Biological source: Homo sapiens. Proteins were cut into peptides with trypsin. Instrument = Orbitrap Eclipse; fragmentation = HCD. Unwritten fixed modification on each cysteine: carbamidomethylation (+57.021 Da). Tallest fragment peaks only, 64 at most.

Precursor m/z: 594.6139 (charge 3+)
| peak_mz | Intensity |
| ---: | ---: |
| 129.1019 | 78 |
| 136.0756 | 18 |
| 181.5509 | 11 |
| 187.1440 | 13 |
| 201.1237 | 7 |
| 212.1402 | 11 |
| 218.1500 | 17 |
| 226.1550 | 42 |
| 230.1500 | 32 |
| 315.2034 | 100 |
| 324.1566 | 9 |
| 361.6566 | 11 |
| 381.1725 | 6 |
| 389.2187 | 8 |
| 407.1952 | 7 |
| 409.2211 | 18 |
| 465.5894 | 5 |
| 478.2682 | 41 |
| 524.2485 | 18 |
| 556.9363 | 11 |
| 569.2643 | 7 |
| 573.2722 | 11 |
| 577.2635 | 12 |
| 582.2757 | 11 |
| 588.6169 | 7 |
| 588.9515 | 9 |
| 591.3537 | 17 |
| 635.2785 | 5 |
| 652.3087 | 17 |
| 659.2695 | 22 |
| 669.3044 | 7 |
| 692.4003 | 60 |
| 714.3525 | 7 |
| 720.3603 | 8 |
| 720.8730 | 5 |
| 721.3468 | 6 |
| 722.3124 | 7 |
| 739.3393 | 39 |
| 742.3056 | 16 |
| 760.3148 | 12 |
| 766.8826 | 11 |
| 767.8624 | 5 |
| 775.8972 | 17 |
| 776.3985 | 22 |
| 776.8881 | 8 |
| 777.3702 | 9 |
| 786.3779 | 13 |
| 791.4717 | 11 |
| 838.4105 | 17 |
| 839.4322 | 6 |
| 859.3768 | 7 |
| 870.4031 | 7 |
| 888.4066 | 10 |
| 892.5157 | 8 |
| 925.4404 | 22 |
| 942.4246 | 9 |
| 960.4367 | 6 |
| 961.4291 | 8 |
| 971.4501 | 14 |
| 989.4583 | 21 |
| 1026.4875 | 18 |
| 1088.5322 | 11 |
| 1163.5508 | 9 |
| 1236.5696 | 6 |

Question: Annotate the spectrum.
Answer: {"y3 +FSR": 409.2211, "y4 +D": 524.2485, "y5 +Q": 652.3087, "y6 +S": 739.3393, "y7 +V": 838.4105, "y8 +S": 925.4404, "y9 +T": 1026.4875, "y10 +H": 1163.5508, "y10 2+": 582.2757, "y12 2+ +YI": 720.3603, "y5-NH3": 635.2785, "y6-NH3": 722.3124, "y6-NH3 2+": 361.6566, "y10-H2O 2+": 573.2722, "p-H2O 3+": 588.6169, "imm. Y": 136.0756, "p-H2O 3+ iso1": 588.9515}

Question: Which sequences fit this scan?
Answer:
#1 NPMYIHTSVSQDFSR (99%)
Looks chimeric with: TKPPEGYDTVTLYPKA (3+), giving y2 218.1500, b2 230.1500, y3 315.2034, y4 478.2682, y5 591.3537, y6 692.4003, y7 791.4717, y8 892.5157, b9 989.4583, b10 1088.5322